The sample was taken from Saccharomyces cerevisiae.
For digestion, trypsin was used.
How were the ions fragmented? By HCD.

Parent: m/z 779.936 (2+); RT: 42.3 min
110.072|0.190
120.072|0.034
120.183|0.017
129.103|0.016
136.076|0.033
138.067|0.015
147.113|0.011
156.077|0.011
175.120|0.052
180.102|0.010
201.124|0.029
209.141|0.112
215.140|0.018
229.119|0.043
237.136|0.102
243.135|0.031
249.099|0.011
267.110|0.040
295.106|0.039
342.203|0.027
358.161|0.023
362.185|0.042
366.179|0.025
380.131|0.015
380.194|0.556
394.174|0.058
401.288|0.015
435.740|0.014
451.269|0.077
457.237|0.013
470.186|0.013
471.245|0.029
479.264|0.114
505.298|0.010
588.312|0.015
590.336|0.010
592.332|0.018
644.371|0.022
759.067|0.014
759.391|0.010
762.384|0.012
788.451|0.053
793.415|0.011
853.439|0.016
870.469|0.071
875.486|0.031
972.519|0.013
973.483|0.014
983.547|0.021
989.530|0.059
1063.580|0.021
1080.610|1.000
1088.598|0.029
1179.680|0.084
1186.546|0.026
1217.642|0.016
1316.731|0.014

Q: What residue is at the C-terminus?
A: Arginine, i.e. R.

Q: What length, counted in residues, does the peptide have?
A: It contains 13 residues.

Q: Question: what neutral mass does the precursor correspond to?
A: 1557.857 Da; that is (m/z − 1.00728) times 2.

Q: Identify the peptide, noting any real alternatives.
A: {"IEHVPLPENEIIR": 0.99}

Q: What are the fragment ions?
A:
110.072,imm(H)
175.120,y1
209.141,int(HV-CO)
215.140,a2
237.136,int(HV)
243.135,b2
249.099,int(EH-H2O)
267.110,int(EH)
362.185,b3-H2O
366.179,int(EHV)
380.194,b3
401.288,y3
435.740,y7++
451.269,a4
470.186,int(PENE)
479.264,b4
590.336,y10++
644.371,y5
853.439,y7-NH3
870.469,y7
983.547,y8
1063.580,y9-NH3
1080.610,y9
1179.680,y10
1316.731,y11

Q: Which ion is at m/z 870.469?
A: m/z 870.469 is assigned as y7, that is, the last 7 residues (PENEIIR), charge 1+.